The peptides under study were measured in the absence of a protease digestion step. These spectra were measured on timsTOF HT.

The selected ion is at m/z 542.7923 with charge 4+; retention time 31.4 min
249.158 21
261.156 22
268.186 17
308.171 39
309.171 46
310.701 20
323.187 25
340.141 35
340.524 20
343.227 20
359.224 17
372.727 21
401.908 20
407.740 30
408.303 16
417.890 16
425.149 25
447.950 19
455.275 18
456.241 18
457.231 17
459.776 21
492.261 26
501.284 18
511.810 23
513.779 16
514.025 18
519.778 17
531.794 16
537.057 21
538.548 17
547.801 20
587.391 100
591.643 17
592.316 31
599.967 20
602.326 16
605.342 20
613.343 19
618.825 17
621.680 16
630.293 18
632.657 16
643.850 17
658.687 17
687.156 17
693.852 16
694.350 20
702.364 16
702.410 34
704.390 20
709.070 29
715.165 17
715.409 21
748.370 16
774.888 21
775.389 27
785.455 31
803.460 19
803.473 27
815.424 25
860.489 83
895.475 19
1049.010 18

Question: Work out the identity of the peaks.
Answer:
y5: 587.391
y6: 702.410
y7: 803.460
y8: 860.489
y10++: 592.316
y13++: 774.888
y15++: 895.475
y17+++: 658.687
y18+++: 704.390
b3: 308.171
b6++: 310.701
y7-H2O: 785.455
y13++ iso1: 775.389

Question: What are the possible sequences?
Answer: GHLAKIYAMHWGTDSRLLV
Assignment confidence: 0.99